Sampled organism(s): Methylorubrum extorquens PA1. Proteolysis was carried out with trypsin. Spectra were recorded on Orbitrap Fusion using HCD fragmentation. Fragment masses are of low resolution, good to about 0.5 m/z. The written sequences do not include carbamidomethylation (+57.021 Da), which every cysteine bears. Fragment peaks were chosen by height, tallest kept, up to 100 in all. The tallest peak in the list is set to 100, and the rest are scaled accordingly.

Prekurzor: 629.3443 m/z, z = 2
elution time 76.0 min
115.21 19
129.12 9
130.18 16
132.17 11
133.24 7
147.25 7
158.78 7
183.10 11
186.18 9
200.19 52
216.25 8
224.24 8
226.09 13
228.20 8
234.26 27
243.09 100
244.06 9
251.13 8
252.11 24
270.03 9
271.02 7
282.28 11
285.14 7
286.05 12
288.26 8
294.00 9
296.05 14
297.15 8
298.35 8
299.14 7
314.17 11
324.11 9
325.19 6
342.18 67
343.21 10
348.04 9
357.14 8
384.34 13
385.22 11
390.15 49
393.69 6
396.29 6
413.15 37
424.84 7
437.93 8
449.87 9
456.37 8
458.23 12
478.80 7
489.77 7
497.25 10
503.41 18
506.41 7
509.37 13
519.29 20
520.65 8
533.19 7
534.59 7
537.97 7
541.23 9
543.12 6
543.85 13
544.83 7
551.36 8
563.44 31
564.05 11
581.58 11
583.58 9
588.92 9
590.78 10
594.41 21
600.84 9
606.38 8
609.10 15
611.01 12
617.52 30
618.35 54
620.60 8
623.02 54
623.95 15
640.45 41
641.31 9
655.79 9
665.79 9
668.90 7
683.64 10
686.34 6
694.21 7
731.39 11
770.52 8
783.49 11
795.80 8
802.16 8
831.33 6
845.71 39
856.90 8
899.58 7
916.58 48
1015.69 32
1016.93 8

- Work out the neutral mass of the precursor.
  The neutral mass is 1256.674 Da, from (m/z − 1.00728) × 2.

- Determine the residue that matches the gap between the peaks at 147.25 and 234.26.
  A difference of 87.01 is observed; it matches serine (S), residue mass 87.03.

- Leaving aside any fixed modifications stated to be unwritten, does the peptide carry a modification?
  Yes, specifically carbamylation on the N-terminus.

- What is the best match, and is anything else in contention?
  {"(carb)-AQVANLVEGVSK": "85%"}

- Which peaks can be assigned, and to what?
  147.25 y1; 234.26 y2; 390.15 y4; 519.29 y5; 618.35 y6; 731.39 y7; 845.71 y8; 916.58 y9; 1015.69 y10; 115.21 b1; 243.09 b2; 342.18 b3; 413.15 b4; 640.45 b6; 129.12 y1-H2O; 130.18 y1-NH3; 216.25 y2-H2O; 899.58 y9-NH3; 226.09 b2-NH3; 324.11 b3-H2O; 396.29 b4-NH3; 509.37 b5-H2O; 314.17 a3; 620.60 precursor-H2O++; 641.31 b6 isotope

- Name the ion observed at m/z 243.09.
  It is b2 at m/z 243.09: the first 2 residues (AQ), charge 1+.

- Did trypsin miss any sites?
  Count: 0.